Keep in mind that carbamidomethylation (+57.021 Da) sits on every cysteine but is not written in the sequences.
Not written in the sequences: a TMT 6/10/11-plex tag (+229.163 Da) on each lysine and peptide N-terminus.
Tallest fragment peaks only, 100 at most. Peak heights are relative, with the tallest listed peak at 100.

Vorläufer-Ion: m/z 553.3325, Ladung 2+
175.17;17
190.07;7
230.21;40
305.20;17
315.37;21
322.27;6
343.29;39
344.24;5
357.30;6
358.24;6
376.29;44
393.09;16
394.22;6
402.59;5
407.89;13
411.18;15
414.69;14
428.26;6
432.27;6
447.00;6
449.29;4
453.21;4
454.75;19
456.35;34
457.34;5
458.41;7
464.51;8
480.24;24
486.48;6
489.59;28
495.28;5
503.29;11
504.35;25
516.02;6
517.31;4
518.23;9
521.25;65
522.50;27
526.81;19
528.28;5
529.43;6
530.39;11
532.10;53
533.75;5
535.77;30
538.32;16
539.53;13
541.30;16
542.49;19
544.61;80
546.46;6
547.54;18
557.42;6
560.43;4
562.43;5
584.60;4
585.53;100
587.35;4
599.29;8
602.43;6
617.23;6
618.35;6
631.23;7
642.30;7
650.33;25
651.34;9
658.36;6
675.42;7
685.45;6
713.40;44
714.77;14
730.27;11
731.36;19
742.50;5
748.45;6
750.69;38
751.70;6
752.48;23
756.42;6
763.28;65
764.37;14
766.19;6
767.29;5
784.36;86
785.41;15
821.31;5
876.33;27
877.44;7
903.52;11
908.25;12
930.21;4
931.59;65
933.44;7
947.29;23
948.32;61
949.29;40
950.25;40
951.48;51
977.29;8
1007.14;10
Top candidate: LIEQAFR
Match probability: 50%
Also possible: LLEQAFR (confidence 50%)
I/L variants: identical fragment masses.
Annotated peaks (best match): y1 (175.17), y2-NH3 (305.20), a1 (315.37), y2 (322.27), b1 (343.29), y3 (393.09), a2 (428.26), b2 (456.35), b2 iso1 (457.34), y4-H2O (503.29), y4 (521.25), precursor-H2O^2 (544.61), a3 (557.42), b3 (585.53), y5 (650.33), y5 iso1 (651.34), a4 (685.45), b4 (713.40), y6 (763.28), y6 iso1 (764.37), b5 (784.36), b5 iso1 (785.41), a6 (903.52), b6 (931.59)

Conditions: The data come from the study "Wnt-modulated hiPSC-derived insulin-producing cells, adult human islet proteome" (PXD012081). Source species: Homo sapiens. The sample: run type: fraction series; material: hiPSC-derived pancreatic endocrine cells and adult pancreatic islets (mixed in TMT pool); extract: basic pH reversed-phase peptide fraction. Digested with trypsin. Mass spectrometer: Orbitrap Fusion. Fragmentation method: CID. Fragment m/z values are accurate only to about 0.5.